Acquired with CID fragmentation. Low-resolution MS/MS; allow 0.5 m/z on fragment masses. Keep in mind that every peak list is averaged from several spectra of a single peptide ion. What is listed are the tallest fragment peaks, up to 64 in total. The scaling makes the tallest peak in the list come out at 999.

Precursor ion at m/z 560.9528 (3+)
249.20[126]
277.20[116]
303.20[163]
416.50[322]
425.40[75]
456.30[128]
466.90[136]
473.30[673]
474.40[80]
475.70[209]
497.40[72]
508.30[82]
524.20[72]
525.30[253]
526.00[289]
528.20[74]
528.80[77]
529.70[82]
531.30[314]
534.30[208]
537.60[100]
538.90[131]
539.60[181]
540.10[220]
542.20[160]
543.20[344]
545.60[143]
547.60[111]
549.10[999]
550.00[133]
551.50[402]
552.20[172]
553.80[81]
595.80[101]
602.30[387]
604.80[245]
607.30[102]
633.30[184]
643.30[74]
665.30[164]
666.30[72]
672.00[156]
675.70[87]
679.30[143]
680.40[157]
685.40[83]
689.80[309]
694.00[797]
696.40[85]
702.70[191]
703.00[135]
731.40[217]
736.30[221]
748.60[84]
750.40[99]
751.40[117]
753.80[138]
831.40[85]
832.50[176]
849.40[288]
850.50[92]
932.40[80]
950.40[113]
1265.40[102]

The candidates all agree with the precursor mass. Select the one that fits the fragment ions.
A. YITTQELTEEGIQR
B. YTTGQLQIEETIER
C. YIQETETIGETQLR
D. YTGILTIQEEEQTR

Chosen: A (YITTQELTEEGIQR). Matched b and y ions per candidate: 14 for A, 1 for B, 6 for C and 1 for D.

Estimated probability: 99%
Interpreted peaks: 303.20 [y2] | 473.30 [y4] | 602.30 [y5] | 731.40 [y6] | 832.50 [y7] | 703.00 [y12²⁺] | 277.20 [b2] | 607.30 [b5] | 736.30 [b6] | 849.40 [b7] | 425.40 [b7²⁺] | 950.40 [b8] | 475.70 [b8²⁺] | 604.80 [b10²⁺] | 633.30 [b11²⁺] | 689.80 [b12²⁺] | 753.80 [b13²⁺] | 456.30 [y4-NH3] | 528.80 [y9-H2O²⁺] | 643.30 [y11-H2O²⁺] | 694.00 [y12-H2O²⁺] | 831.40 [b7-H2O] | 466.90 [b8-H2O²⁺] | 531.30 [b9-H2O²⁺] | 595.80 [b10-H2O²⁺] | 249.20 [a2] | 474.40 [y4 13C] | 850.50 [b7 13C]